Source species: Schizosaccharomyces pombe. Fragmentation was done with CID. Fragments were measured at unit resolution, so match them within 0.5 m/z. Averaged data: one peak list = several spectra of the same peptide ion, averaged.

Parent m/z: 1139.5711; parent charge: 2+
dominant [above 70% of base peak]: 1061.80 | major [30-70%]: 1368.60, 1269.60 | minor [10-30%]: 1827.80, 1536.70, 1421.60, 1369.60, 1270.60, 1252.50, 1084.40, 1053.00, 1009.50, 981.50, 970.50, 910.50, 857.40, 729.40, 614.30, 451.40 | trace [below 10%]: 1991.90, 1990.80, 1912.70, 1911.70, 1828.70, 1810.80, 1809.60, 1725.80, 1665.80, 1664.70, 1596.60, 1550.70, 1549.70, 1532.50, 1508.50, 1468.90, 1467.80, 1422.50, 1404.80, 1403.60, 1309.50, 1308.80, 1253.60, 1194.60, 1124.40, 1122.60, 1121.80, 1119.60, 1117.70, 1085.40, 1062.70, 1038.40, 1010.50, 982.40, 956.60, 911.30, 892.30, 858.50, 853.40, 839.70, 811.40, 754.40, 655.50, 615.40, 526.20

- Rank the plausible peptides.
  GVPIGEEEVVQGNIQDYYIR (99%)

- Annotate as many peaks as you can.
  451.40 [y3], 614.30 [y4], 729.40 [y5], 857.40 [y6], 970.50 [y7], 1084.40 [y8], 1269.60 [y10], 1368.60 [y11], 1467.80 [y12], 1596.60 [y13], 1725.80 [y14], 1911.70 [y16], 956.60 [y16++], 1061.80 [y18++], 811.40 [b8], 910.50 [b9], 1009.50 [b10], 1194.60 [b12], 1308.80 [b13], 1421.60 [b14], 1549.70 [b15], 1664.70 [b16], 1827.80 [b17], 1990.80 [b18], 1124.40 [y9-NH3], 1252.50 [y10-NH3], 892.30 [b9-H2O], 1119.60 [b11-H2O], 1403.60 [b14-H2O], 1810.80 [b17-NH3], 981.50 [a10], 615.40 [y4 M+1], 858.50 [y6 M+1], 1010.50 [b10 M+1], 1085.40 [y8 M+1], 1253.60 [y10-NH3 M+1], 1270.60 [y10 M+1], 1369.60 [y11 M+1], 1422.50 [b14 M+1], 1468.90 [y12 M+1], 1550.70 [b15 M+1], 1665.80 [b16 M+1], 1828.70 [b17 M+1], 1912.70 [y16 M+1], 1991.90 [b18 M+1]

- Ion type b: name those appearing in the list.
  b8, b9, b10, b12, b13, b14, b15, b16, b17 and b18.

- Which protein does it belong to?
  Uncharacterized protein C1711.08 (SPBC1711.08, Q9P782), residues 305 to 324.

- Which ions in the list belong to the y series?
  y3, y4, y5, y6, y7, y8, y10, y11, y12, y13, y14, y16 and y18.

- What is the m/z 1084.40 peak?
  m/z 1084.40 is y8: the last 8 residues (NIQDYYIR), charge 1+.